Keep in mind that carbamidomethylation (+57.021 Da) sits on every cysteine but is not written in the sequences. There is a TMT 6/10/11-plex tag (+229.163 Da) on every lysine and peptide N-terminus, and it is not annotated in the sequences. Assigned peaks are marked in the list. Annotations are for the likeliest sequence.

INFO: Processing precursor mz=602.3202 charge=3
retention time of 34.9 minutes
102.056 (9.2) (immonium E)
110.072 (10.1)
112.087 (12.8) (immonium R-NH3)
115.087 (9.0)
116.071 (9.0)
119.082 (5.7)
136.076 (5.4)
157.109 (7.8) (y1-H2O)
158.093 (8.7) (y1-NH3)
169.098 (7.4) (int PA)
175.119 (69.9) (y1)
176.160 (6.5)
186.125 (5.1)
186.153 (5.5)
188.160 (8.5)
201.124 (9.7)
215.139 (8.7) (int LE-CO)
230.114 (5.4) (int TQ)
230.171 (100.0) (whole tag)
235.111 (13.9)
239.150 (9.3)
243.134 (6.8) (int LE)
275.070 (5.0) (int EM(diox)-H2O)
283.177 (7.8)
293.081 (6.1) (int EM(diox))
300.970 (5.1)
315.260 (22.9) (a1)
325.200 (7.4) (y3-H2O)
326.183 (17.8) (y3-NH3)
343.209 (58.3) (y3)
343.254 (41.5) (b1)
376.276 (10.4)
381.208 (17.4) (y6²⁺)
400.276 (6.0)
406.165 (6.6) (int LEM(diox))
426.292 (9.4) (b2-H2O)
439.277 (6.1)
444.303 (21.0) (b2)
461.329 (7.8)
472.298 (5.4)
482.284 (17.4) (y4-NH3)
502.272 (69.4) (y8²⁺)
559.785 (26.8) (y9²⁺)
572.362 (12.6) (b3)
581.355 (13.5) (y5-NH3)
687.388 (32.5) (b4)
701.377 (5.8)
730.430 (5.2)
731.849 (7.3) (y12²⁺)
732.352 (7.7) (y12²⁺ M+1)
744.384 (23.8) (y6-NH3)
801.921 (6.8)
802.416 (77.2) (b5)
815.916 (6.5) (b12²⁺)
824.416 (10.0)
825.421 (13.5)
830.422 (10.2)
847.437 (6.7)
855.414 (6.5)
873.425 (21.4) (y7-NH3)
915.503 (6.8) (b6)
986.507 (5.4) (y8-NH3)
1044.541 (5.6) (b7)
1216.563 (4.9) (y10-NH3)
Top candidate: LTQDDLEM(diox)VRPAR
Estimated confidence: probable
Explained intensity: 79%
From protein: Titin (Ttn, A2ASS6)
Protein positions: 33844-33856
Protein's organism: Mus musculus

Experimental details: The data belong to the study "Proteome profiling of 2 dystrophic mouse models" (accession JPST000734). Organism: Mus musculus. Experimental condition: strain: C57BL/6 background; material: tibialis anterior muscle; health: mixed: healthy and Duchenne muscular dystrophy models; time: 80 weeks of age; multiplexed genotypes: wild type, mdx, mdx52 (3 mice each); fraction: IEF fraction 53. Digestion enzyme: trypsin. Measured on Q Exactive (HCD).